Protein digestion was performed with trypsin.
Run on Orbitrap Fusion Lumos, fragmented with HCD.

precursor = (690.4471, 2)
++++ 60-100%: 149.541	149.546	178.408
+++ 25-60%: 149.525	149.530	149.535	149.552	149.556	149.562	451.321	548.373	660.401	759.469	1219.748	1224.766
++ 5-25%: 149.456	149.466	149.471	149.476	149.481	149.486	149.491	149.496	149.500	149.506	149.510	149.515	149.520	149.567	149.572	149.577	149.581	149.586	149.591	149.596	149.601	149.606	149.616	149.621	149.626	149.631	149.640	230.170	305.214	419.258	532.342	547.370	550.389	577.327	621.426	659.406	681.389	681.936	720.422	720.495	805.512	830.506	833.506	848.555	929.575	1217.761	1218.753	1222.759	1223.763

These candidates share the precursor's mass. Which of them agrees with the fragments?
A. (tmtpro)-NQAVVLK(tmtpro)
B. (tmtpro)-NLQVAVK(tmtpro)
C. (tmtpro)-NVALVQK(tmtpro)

B, i.e. (tmtpro)-NLQVAVK(tmtpro). Number of matched b and y ions: 3 for A, 11 for B and 3 for C.

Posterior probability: 0.99
Fragment annotation:
- 305.214: tag ion
- 419.258: b1
- 451.321: y1
- 532.342: b2
- 550.389: y2
- 621.426: y3
- 660.401: b3
- 681.936: p-NH3²⁺
- 720.495: y4
- 759.469: b4
- 830.506: b5
- 848.555: y5
- 929.575: b6